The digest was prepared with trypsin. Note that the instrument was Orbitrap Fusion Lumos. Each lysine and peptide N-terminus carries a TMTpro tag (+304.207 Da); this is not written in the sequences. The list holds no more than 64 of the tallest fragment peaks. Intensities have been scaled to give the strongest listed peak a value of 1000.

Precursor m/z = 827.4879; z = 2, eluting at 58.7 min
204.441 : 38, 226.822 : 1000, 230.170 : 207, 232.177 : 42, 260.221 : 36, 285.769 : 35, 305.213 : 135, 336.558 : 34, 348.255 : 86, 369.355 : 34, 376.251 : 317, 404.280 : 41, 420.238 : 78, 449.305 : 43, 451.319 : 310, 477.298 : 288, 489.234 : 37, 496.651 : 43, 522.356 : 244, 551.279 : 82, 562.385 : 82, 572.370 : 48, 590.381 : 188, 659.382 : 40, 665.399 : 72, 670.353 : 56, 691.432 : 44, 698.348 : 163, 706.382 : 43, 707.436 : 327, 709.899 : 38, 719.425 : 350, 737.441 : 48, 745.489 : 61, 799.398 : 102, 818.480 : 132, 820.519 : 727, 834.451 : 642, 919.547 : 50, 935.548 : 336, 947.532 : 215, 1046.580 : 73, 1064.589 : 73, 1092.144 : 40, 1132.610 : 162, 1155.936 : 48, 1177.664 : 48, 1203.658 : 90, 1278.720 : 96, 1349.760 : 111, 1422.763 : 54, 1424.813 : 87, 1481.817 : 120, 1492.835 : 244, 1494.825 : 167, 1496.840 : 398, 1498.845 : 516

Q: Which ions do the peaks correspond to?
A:
451.32 y1
522.36 y2
707.44 y4
820.52 y5
935.55 y6
1064.59 y7
1177.66 y8
1278.72 y9
376.25 b1
477.30 b2
590.38 b3
719.43 b4
834.45 b5
947.53 b6
1132.61 b8
1203.66 b9
1046.58 y7-H2O
572.37 b3-H2O
348.26 a1
449.31 a2
562.39 a3
691.43 a4
818.48 precursor-H2O²⁺
305.21 whole tag

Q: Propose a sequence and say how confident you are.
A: ATLEDLGQAK, 0.99

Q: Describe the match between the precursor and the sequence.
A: Error in ppm: +1.1 (calculated m/z 827.4870).